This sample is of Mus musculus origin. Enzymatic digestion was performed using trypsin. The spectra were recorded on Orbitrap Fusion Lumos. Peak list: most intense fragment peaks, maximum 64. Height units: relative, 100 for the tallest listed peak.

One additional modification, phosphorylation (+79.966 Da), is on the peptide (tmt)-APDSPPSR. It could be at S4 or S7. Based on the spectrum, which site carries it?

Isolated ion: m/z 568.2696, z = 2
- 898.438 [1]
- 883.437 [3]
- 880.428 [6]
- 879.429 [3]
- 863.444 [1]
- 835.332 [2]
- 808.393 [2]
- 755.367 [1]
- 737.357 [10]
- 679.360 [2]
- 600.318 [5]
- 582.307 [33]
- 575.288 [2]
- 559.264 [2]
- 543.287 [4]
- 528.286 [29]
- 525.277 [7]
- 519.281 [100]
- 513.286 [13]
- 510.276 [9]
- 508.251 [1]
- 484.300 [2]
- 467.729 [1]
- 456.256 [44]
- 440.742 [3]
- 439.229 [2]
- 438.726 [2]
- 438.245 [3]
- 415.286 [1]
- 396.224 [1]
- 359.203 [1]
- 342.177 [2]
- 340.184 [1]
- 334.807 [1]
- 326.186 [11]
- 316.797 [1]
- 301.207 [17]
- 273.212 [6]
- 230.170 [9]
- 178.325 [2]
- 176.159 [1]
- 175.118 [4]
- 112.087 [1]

Site = S4; peptide = (tmt)-APDS(ph)PPSR. The assignment to S4 agrees with y3 at 359.203 and y4 at 456.256, while the assignment to S7 does not.

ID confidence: 99%
Peak identities:
m/z 175.118: y1
m/z 359.203: y3
m/z 456.256: y4
m/z 835.332: y7
m/z 301.207: b1
m/z 513.286: b3
m/z 342.177: y3-NH3
m/z 438.245: y4-H2O
m/z 439.229: y4-NH3
m/z 525.277: y5-H3PO4
m/z 737.357: y7-H3PO4
m/z 582.307: b4-H3PO4
m/z 679.360: b5-H3PO4
m/z 863.444: b7-H3PO4
m/z 273.212: a1
m/z 519.281: parent-H3PO4^2
m/z 559.264: parent-H2O^2
m/z 112.087: imm R-NH3
m/z 230.170: intact tag